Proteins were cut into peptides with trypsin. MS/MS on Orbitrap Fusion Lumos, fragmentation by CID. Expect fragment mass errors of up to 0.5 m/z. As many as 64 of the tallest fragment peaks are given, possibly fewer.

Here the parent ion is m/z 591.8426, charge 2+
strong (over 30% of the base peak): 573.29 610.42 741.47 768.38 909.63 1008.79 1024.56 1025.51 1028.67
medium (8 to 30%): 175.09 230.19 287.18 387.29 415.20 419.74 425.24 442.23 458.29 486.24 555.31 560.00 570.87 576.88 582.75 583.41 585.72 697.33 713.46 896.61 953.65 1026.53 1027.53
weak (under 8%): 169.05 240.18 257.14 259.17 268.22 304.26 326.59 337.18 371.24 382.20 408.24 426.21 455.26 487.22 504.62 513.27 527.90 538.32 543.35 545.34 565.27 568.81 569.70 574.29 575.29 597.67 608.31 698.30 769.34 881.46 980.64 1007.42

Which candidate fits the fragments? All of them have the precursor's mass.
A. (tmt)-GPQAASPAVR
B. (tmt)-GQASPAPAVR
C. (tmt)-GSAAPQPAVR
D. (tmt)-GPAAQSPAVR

B, (tmt)-GQASPAPAVR. Count of matched b and y ions: 8 for A, 15 for B, 7 for C and 8 for D.

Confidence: very high, 99%
Interpreted peaks:
ion	m/z
y(1)	175.09
y(4)	442.23
y(5)	513.27
y(6)	610.42
y(7)	697.33
y(8)	768.38
y(9)	896.61
b(1)	287.18
b(2)	415.20
b(3)	486.24
b(4)	573.29
b(6)	741.47
b(8)	909.63
y(4)-NH3	425.24
b(4)-H2O	555.31
a(1)	259.17
a(2)	387.29
a(3)	458.29
a(4)	545.34
a(8)	881.46
a(9)	980.64
precursor-H2O^2	582.75
y(4)-NH3 13C	426.21
b(3) 13C	487.22
b(4) 13C	574.29
y(7) 13C	698.30
y(8) 13C	769.34